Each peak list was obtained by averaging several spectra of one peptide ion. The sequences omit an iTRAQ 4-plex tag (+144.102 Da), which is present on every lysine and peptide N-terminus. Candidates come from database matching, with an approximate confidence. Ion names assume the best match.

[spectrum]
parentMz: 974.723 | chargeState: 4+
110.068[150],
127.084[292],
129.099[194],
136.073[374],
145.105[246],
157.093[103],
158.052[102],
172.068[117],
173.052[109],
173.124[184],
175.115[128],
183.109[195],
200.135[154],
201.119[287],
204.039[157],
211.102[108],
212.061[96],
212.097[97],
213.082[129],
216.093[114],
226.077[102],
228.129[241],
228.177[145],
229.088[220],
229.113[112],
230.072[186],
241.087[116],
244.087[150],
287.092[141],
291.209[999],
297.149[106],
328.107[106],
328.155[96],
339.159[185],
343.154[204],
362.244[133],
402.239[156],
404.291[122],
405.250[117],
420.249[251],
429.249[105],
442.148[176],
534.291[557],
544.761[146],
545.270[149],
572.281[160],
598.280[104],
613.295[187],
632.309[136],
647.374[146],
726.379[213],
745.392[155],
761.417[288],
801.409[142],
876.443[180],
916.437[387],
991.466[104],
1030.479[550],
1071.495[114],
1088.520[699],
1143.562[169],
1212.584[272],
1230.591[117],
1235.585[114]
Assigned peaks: 291.21 y(1); 1088.52 y(8); 534.29 y(3); 1030.48 b(9); 916.44 b(8); 761.42 y(5); 201.12 int SI; 1212.58 b(11)-H2O; 420.25 y(2); 145.11 whole tag; 228.13 int NI; 229.09 int NN; 726.38 b(6)-H2O; 343.15 int DNI; 183.11 int SI-H2O; 613.30 b(5)-H2O; 230.07 int ND; 173.12 int SI-CO; 876.44 y(6); 442.15 int PDDN; 1143.56 b(10); 402.24 y(2)-H2O; 200.14 int NI-CO; 244.09 int EN; 545.27 y(8)^2 13C; 544.76 y(8)^2; 647.37 y(4); 801.41 b(7); 287.09 int GND; 213.08 int PD; 1230.59 b(11); 172.07 int GN; 216.09 int EN-CO; 1071.50 y(8)-NH3; 1235.59 y(9); 229.11 int VE; 173.05 int GD; 211.10 int VE-H2O; 328.11 int PDD; 429.25 b(3); 991.47 y(7); 226.08 int EN-H2O; 328.16 int NNV
ID: LGNDSIGDNISIVDFNGENNVEVTFPDDNINEK (prob. 0.90)
Molecular formula: C161[13C]6H259N43[15N]2O62; Calculated mass: 3894.8639 Da; Intensity explained: 75%

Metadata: Sampled organism(s): Plasmodium falciparum. Method used for fragmentation: HCD.